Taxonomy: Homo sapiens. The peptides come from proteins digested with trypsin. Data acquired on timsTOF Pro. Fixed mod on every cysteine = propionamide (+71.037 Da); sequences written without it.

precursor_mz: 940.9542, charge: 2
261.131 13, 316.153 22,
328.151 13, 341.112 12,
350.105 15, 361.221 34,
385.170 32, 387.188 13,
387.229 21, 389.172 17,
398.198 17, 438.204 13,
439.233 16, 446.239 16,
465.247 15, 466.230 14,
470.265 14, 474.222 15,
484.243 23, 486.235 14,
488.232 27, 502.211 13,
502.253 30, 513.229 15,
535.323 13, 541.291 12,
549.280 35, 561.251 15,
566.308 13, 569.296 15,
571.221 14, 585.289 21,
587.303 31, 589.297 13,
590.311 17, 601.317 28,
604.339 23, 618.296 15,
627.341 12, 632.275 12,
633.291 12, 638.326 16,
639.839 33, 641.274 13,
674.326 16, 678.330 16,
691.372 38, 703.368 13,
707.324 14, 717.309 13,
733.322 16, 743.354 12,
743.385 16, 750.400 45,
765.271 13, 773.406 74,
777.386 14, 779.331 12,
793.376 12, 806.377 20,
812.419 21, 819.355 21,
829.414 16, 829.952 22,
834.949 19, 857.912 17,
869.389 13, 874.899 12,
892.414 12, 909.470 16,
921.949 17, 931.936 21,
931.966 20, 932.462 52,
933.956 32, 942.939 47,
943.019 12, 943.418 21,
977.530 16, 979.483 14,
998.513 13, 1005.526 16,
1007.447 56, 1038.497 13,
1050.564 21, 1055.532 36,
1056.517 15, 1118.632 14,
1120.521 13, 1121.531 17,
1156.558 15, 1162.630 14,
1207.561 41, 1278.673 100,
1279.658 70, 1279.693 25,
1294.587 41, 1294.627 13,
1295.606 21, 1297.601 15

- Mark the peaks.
  y3 (361.221), y5 (549.280), y6 (678.330), y7 (777.386), y8 (892.414), y9 (1007.447), y10 (1120.521), y11 (1207.561), y12 (1294.587), b5 (474.222), b6 (587.303), b7 (674.326), b6-H2O (569.296), b8-H2O (743.354), precursor-H2O^2 (931.936), y10 isotope (1121.531)

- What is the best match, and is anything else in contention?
  ASLSDLSSLDDVEGMSVR
Estimated confidence: 99%

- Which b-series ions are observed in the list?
  b5, b6 and b7.